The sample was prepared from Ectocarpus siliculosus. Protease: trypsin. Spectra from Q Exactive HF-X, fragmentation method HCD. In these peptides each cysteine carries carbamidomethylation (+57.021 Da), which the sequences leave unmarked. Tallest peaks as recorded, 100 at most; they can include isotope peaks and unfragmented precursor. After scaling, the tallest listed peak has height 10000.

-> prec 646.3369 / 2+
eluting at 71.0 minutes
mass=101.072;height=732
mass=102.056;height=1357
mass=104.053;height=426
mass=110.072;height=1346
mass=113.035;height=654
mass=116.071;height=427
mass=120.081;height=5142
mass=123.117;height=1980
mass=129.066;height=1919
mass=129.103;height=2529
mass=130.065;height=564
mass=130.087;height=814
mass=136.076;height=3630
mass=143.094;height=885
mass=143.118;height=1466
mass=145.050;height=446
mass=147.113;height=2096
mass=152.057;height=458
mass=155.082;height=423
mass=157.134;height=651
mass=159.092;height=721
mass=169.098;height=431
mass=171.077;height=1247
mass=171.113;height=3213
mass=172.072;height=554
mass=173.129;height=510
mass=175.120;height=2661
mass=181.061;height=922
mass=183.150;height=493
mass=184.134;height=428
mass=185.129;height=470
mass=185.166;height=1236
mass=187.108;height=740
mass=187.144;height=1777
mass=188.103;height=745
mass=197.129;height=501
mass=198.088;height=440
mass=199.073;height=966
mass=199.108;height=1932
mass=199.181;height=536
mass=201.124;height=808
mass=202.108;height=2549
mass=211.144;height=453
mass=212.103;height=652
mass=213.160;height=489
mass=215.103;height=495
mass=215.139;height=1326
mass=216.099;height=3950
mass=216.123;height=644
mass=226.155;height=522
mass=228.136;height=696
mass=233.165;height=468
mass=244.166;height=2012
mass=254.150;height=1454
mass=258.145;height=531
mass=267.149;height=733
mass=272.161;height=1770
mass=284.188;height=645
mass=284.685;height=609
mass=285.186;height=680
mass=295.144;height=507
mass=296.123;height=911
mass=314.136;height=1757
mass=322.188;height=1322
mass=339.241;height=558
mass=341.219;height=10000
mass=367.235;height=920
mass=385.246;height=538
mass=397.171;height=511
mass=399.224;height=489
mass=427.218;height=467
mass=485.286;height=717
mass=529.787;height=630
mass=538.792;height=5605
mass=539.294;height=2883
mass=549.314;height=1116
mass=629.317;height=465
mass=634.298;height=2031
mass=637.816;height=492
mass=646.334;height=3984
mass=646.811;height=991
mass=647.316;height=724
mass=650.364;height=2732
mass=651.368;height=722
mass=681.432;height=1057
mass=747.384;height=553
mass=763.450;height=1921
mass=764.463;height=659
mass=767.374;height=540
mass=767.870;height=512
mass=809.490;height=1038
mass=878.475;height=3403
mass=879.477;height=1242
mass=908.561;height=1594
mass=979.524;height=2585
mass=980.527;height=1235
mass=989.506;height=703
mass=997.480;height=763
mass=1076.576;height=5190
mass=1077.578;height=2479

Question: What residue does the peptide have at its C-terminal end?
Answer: R, that is, arginine.

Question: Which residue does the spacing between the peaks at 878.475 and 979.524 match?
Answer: The gap is 101.049, which matches threonine (T), residue mass 101.048.

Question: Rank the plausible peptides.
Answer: TNPTDLTNIFR (near certain, 99%)

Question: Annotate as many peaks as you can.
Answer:
y1: 175.120
y2: 322.188
y4: 549.314
y5: 650.364
y6: 763.450
y7: 878.475
y8: 979.524
y9: 1076.576
y9^2: 538.792
b2: 216.099
y9-H2O^2: 529.787
b2-H2O: 198.088
b2-NH3: 199.073
b3-H2O: 295.144
b3-NH3: 296.123
b4-NH3: 397.171
a2: 188.103
parent^2: 646.334
int(PTD): 314.136
int(PTDL): 427.218
Imm-F: 120.081
y9^2+i: 539.294
y5+i: 651.368
y7+i: 879.477
y8+i: 980.527
y9+i: 1077.578
Apparently also in the isolation window: GLTIVQGLGIPPK [z=2] - y1 147.113, b2 171.113, y2 244.166, b3 272.161, y3 341.219, b4 385.246, y7 681.432, y8 809.490, y9 908.561